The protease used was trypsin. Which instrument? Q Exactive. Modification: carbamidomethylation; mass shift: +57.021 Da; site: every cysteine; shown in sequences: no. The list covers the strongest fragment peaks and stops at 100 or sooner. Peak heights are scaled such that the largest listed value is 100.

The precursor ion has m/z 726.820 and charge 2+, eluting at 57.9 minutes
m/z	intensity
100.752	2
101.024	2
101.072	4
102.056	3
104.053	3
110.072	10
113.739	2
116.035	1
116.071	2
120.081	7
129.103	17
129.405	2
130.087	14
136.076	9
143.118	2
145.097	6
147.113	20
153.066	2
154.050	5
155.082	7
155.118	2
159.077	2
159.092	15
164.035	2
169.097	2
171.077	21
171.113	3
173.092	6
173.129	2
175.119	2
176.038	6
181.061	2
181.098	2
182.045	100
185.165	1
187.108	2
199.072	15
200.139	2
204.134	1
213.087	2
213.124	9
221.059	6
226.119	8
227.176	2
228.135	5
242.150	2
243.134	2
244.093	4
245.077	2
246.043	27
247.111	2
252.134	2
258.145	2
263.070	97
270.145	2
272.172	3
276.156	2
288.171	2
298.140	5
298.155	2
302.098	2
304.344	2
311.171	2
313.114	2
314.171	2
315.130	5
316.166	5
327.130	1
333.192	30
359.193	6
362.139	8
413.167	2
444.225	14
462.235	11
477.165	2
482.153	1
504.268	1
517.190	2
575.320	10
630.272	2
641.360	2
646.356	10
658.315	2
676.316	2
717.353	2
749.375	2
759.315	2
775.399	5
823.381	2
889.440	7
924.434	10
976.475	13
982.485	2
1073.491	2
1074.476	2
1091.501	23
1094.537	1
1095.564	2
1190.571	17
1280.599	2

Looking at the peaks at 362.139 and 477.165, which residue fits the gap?
Between the peaks lies a gap of 115.026, matching aspartate (D), for which the residue mass is 115.027.

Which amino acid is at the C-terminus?
Residue: lysine (K).

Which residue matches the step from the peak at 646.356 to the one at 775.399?
Observed difference: 129.043. Matching residue: glutamate (E). Residue mass: 129.043.

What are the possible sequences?
DM(+15.99)VDSNEALEWK, probability 99%

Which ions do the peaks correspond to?
147.113 y1, 333.192 y2, 462.235 y3, 575.320 y4, 646.356 y5, 775.399 y6, 889.440 y7, 976.475 y8, 1091.501 y9, 1190.571 y10, 263.070 b2, 362.139 b3, 477.165 b4, 129.103 y1-18, 130.087 y1-17, 316.166 y2-17, 444.225 y3-18, 1073.491 y9-18, 1074.476 y9-17, 199.072 b2-64, 298.140 b3-64, 413.167 b4-64, 243.134 int LE, 244.093 int NE, 247.111 int M(+15.99)V, 314.171 int EAL, 315.130 int NEA, 102.056 imm(E), 104.053 imm(M), 159.092 imm(W)

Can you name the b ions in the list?
b2, b3 and b4.

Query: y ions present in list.
y1, y2, y3, y4, y5, y6, y7, y8, y9 and y10.

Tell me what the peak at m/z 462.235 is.
Peak at m/z 462.235, assigned y3: the last 3 residues (EWK), charge 1+.

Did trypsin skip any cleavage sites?
Zero missed sites.